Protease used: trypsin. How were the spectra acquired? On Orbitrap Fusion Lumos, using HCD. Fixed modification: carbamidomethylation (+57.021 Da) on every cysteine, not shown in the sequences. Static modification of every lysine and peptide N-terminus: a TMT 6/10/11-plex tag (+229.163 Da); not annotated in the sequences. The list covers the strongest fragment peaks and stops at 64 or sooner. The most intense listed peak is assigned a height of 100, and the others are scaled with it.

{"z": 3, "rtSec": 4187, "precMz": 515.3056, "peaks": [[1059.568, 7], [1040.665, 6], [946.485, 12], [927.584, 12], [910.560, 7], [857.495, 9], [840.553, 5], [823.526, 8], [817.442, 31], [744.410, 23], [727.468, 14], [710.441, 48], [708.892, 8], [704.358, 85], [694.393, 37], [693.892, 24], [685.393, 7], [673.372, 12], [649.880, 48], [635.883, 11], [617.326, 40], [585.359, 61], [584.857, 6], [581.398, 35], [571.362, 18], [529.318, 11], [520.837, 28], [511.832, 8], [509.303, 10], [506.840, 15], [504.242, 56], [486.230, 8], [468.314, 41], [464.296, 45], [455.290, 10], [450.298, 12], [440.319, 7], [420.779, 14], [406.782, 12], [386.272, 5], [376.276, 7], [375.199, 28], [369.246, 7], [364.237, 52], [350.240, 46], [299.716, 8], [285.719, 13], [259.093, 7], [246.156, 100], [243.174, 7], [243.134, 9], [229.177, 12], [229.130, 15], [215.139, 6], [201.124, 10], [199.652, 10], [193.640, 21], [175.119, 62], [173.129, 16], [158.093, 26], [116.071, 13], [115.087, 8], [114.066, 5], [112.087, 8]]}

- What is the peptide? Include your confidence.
    RVLELSLEEAR - secure

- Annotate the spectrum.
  {"175.119": "y1 +R", "246.156": "y2 +A", "375.199": "y3 +E", "504.242": "y4 +E", "617.326": "y5 +L", "704.358": "y6 +S", "817.442": "y7 +L", "946.485": "y8 +E", "1059.568": "y9 +L", "386.272": "b1 +R", "193.640": "b1++", "243.174": "b2++ +V", "299.716": "b3++ +L", "727.468": "b4 +E", "364.237": "b4++", "840.553": "b5 +L", "420.779": "b5++", "927.584": "b6 +S", "464.296": "b6++", "1040.665": "b7 +L", "520.837": "b7++", "585.359": "b8++ +E", "649.880": "b9++ +E", "685.393": "b10++ +A", "158.093": "y1-NH3", "229.130": "y2-NH3", "486.230": "y4-H2O", "468.314": "b2-NH3", "581.398": "b3-NH3", "710.441": "b4-NH3", "823.526": "b5-NH3", "910.560": "b6-NH3", "455.290": "b6-H2O++", "511.832": "b7-H2O++", "509.303": "precursor-H2O+++", "173.129": "LS-CO internal", "201.124": "LS internal", "215.139": "LE-CO internal", "243.134": "LE internal", "259.093": "EE internal", "112.087": "R-NH3 immonium"}

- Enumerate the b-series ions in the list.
  b1, b2, b3, b4, b5, b6, b7, b8, b9 and b10.

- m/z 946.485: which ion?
  m/z 946.485 is labelled y8, which refers to the last 8 residues (ELSLEEAR), charge 1+.

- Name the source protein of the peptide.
  ATPase (Synpcc7942_0260, Q31RM7), residues 86 to 96 (shared; other genes: 1).